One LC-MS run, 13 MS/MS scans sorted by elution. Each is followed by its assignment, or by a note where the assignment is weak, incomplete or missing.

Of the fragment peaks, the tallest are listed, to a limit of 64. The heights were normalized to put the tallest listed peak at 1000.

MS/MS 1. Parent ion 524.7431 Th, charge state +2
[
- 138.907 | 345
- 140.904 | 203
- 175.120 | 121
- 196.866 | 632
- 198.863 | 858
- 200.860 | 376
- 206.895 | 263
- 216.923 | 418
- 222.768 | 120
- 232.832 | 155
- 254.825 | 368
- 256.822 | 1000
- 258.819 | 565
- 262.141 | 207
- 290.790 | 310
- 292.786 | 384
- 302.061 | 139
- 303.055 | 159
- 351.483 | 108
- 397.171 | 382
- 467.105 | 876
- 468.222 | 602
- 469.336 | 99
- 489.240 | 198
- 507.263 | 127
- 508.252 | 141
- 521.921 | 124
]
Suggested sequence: no reliable match

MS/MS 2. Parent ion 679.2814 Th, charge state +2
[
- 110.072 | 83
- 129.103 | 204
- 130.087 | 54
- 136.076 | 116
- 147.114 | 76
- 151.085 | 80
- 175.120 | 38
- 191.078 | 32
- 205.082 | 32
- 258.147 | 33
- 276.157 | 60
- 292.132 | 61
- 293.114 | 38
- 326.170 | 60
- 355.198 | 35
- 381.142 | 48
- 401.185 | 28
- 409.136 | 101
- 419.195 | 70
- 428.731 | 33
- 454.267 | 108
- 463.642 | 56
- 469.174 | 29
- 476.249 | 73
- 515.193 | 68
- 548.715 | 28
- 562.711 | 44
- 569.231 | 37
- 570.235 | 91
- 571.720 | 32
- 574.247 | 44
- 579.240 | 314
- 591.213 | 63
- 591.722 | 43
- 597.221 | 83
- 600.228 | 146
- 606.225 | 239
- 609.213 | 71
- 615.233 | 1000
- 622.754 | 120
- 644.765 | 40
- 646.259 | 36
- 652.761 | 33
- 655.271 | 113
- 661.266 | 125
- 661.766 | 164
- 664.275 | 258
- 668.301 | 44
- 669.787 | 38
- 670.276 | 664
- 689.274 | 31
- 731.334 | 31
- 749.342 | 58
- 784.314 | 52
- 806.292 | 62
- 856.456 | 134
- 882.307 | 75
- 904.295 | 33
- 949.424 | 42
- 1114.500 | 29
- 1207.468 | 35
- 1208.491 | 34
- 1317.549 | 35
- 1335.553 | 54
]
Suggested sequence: no confident match

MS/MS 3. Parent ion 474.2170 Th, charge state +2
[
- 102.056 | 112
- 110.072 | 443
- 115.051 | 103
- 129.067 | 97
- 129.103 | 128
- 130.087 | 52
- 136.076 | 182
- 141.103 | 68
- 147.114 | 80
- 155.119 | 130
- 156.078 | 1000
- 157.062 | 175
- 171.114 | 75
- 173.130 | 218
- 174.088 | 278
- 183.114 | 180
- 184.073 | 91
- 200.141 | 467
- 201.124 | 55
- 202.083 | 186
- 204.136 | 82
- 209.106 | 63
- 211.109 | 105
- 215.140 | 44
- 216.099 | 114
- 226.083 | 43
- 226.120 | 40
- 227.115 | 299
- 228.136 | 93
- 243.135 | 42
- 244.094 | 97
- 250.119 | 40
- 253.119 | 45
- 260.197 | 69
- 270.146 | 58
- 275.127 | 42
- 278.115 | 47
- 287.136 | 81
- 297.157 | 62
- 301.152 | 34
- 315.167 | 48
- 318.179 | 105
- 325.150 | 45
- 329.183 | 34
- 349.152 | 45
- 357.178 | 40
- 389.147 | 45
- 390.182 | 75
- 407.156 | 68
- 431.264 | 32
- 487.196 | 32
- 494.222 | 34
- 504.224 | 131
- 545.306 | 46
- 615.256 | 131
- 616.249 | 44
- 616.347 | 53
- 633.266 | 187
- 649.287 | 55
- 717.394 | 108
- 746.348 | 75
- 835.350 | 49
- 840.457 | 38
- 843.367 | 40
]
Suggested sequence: no confident match
Some peaks fit a peptide that may have been co-isolated: NLTANINGK, 2+, precursor 472.76. Ions: 147.114 is y1; 204.136 is y2; 228.136 is b2; 318.179 is y3; 329.183 is b3; 431.264 is y4; 545.306 is y5; 717.394 is y7

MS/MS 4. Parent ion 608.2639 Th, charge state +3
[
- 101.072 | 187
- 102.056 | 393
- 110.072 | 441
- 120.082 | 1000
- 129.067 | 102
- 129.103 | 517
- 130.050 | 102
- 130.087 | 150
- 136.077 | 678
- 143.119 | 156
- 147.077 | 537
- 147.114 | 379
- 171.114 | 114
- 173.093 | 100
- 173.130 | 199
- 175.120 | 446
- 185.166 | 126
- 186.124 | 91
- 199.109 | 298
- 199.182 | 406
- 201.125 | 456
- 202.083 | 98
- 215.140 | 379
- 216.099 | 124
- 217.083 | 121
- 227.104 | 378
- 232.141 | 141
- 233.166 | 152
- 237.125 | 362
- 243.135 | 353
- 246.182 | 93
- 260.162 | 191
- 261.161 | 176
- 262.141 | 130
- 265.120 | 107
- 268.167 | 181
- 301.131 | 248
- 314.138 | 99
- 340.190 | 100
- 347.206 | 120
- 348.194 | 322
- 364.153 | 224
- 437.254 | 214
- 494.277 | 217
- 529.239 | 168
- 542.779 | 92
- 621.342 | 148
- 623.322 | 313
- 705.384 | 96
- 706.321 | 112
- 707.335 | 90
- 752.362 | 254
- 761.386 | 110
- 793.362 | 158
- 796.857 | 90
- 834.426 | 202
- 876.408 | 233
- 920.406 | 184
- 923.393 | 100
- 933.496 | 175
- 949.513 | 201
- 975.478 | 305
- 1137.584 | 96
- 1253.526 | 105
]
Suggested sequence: no reliable match

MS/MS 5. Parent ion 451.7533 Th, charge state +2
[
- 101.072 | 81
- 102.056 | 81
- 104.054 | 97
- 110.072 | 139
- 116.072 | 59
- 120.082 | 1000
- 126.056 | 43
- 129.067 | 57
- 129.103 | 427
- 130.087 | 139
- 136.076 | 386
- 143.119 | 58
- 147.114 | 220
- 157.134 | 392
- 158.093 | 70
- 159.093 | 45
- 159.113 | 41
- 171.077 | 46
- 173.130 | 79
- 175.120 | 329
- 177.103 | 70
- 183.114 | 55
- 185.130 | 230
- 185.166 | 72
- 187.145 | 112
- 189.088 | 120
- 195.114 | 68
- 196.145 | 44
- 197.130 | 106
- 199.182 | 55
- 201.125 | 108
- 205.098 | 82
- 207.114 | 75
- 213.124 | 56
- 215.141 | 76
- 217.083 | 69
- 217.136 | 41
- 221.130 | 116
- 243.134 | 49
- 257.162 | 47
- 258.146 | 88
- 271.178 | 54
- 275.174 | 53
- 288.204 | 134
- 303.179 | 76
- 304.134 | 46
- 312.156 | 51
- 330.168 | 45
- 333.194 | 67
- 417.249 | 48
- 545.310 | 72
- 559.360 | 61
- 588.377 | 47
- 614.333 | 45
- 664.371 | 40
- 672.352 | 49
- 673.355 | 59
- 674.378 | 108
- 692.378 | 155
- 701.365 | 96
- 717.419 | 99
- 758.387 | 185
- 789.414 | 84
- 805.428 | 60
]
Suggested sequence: LDDASLLR, high
Fragment matches: 175.120 is y1; 288.204 is y2; 559.360 is y5; 789.414 is y7; 158.093 is y1-NH3; 271.178 is y2-NH3; 201.125 is a2

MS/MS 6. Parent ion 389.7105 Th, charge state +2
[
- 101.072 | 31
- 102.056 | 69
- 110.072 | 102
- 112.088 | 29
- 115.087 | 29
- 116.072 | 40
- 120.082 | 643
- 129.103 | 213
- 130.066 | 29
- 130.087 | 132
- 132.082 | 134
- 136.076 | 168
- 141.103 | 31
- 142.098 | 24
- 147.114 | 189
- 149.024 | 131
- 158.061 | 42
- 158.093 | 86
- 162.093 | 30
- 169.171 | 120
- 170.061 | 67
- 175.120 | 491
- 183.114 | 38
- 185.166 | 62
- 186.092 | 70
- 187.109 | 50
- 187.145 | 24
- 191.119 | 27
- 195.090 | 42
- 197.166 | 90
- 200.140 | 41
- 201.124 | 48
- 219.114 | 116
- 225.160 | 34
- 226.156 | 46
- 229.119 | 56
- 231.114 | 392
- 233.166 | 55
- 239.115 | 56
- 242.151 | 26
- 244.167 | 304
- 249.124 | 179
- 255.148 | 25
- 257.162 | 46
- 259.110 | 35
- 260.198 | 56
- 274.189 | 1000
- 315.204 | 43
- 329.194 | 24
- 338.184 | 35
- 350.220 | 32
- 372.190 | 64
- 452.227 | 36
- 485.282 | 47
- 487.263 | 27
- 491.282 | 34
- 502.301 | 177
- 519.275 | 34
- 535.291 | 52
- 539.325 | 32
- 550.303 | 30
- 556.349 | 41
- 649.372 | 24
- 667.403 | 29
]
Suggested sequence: unassigned

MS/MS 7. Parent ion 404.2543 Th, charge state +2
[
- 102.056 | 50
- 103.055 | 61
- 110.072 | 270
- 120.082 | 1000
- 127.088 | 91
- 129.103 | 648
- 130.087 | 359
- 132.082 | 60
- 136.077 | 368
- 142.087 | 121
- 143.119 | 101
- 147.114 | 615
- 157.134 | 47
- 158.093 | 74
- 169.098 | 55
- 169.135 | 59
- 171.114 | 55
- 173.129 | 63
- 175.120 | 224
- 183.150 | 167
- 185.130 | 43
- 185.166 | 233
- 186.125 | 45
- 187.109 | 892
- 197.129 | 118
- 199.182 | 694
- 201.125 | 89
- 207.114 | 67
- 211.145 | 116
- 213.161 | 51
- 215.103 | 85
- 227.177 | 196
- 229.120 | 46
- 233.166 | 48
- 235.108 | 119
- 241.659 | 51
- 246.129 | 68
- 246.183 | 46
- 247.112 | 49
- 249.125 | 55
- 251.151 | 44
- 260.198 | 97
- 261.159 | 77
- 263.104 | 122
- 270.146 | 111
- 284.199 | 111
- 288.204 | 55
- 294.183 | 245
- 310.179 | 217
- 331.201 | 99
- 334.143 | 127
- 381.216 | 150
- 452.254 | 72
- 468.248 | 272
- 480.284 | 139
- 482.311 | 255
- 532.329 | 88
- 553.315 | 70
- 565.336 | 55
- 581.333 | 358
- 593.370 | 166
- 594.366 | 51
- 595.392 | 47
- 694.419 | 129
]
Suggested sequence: LLISSFK, high / LLIASYK, very low
Fragment matches, taking the likeliest candidate: 147.114 is y1; 294.183 is y2; 381.216 is y3; 468.248 is y4; 581.333 is y5; 694.419 is y6; 227.177 is b2; 129.103 is y1-H2O; 130.087 is y1-NH3; 199.182 is a2; 120.082 is immonium F

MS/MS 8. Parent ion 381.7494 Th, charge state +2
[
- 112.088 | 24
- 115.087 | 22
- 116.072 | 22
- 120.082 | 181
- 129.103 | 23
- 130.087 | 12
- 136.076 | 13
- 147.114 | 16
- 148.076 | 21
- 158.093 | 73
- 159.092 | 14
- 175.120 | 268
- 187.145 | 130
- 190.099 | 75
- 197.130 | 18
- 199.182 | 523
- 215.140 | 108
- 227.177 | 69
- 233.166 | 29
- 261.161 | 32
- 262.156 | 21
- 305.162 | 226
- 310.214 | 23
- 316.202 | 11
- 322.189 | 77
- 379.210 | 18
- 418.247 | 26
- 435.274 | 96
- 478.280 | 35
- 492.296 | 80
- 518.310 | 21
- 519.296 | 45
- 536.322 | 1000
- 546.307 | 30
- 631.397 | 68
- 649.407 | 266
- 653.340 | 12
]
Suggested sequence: no reliable match

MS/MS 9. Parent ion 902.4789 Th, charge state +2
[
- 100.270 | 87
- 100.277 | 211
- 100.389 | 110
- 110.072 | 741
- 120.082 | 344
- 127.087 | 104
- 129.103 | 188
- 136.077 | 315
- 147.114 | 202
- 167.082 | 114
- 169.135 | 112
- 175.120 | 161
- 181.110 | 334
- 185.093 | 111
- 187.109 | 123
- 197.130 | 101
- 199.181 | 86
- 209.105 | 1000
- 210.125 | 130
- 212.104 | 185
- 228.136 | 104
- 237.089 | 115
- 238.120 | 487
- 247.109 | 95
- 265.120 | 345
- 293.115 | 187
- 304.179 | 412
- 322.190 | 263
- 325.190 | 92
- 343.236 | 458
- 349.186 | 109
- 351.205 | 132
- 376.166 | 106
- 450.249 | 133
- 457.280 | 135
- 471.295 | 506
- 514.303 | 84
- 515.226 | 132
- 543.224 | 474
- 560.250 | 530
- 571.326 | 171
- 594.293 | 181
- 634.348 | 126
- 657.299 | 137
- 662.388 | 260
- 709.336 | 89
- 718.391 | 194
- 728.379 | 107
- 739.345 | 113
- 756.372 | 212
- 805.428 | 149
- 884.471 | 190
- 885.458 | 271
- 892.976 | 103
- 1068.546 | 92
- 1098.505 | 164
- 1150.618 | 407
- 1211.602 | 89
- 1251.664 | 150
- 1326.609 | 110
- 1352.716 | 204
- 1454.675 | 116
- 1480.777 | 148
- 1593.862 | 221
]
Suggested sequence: no confident match
Some peaks fit a peptide that may have been co-isolated: HALQTTPLYDSLLSSR, 2+, precursor 901.48. Ions: 175.120 is y1; 209.105 is b2; 322.190 is b3; 349.186 is y3; 450.249 is b4; 1150.618 is y10; 1251.664 is y11

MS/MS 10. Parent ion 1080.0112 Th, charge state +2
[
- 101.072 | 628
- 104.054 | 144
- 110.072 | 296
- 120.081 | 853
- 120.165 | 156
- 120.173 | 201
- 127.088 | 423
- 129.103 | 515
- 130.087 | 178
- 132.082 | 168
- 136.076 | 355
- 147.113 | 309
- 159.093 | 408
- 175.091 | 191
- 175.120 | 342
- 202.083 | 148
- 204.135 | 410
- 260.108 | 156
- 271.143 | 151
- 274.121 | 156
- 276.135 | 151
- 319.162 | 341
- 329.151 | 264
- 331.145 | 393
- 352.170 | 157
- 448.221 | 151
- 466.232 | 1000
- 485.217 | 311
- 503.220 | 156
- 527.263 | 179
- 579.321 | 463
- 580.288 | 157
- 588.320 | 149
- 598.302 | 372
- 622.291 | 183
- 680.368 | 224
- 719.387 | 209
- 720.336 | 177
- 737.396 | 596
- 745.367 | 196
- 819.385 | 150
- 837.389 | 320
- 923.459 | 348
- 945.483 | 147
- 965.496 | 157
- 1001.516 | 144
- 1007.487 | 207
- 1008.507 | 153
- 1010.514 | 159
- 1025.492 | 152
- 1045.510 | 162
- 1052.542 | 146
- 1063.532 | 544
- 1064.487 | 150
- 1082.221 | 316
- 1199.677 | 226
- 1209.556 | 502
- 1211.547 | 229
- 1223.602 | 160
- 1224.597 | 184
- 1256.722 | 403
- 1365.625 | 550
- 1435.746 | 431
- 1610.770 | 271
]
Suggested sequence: no reliable match

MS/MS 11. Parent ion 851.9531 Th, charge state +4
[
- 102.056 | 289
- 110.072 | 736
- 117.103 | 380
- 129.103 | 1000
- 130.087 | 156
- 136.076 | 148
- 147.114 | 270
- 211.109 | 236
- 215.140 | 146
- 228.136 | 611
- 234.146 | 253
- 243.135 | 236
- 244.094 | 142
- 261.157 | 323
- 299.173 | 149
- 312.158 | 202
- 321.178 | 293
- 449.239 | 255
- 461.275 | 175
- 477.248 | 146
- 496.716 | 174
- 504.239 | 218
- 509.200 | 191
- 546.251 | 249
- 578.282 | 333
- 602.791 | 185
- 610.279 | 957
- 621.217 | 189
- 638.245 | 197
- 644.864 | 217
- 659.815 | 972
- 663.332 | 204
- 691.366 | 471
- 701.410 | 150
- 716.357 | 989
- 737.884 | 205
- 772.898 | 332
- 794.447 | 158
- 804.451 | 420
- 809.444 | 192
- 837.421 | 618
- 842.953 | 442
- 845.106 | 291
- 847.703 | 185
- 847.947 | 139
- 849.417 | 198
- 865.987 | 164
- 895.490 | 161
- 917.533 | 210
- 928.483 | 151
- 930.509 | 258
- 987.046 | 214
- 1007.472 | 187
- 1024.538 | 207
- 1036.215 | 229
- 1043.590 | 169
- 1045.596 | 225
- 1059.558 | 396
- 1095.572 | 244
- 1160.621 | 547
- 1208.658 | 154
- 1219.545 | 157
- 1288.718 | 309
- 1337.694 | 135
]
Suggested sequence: not identified
Some peaks fit a peptide that may have been co-isolated: VQAHGDRENPDVLIEISEIKDQLLLEQSSK, 4+, precursor 851.70. Ions: 147.114 is y1; 228.136 is b2; 234.146 is y2; 299.173 is b3; 321.178 is y3; 578.282 is y5; 691.366 is y6; 804.451 is y7; 917.533 is y8; 1007.472 is b9; 1045.596 is y9; 1160.621 is y10; 1219.545 is b11; 1288.718 is y11

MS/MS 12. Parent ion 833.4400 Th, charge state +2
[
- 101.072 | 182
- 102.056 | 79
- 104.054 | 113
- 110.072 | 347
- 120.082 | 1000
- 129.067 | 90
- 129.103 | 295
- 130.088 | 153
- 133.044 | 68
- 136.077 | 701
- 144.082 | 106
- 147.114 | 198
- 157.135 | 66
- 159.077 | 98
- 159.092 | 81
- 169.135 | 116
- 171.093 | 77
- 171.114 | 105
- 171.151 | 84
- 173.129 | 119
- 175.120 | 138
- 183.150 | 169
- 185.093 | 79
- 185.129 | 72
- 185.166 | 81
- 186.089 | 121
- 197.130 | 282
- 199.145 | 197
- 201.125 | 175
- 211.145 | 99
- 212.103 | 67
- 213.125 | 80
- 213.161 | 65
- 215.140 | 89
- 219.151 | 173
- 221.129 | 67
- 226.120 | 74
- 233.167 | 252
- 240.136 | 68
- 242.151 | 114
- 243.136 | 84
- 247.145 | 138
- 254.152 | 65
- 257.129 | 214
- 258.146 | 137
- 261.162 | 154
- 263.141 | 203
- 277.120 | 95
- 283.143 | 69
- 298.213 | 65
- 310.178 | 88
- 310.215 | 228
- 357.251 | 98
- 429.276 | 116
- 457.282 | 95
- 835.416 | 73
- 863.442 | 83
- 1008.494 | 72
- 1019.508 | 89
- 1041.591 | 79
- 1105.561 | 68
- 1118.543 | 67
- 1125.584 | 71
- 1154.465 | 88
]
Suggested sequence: AGATFIELYTAFAYK, low
Fragment matches: 147.114 is y1; 310.178 is y2; 863.442 is y7; 1105.561 is y9; 129.067 is b2; 129.103 is y1-H2O; 130.088 is y1-NH3; 283.143 is b4-H2O; 101.072 is a2; 102.056 is immonium E; 120.082 is immonium F; 136.077 is immonium Y

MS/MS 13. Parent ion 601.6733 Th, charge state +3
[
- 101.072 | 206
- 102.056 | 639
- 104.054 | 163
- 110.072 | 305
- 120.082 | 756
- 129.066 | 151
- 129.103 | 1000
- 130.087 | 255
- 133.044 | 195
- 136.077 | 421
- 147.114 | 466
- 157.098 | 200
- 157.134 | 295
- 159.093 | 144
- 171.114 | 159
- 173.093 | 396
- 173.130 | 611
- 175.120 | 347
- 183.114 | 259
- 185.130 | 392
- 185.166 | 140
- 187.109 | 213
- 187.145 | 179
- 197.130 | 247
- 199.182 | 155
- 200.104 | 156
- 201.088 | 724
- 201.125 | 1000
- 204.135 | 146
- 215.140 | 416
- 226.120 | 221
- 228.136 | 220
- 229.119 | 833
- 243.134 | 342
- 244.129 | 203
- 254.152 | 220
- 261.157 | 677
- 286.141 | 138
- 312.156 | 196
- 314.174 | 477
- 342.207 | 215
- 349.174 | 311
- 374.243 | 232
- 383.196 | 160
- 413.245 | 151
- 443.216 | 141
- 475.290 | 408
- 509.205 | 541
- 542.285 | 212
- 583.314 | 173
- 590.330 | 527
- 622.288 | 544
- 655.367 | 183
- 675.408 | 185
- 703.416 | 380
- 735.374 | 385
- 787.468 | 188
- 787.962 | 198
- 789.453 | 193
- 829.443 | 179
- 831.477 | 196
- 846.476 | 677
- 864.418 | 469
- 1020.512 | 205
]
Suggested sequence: unidentified

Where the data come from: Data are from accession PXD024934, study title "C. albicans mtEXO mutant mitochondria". The sample was obtained from Candida albicans. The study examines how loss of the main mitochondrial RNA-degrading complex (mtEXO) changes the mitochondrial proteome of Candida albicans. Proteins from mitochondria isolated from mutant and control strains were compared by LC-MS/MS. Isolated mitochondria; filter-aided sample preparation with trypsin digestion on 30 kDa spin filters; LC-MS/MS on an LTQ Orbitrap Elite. The sample: material: isolated mitochondria; extract: FASP trypsin digest. Digestion enzyme: trypsin. Data were collected with HCD fragmentation on LTQ Orbitrap Elite.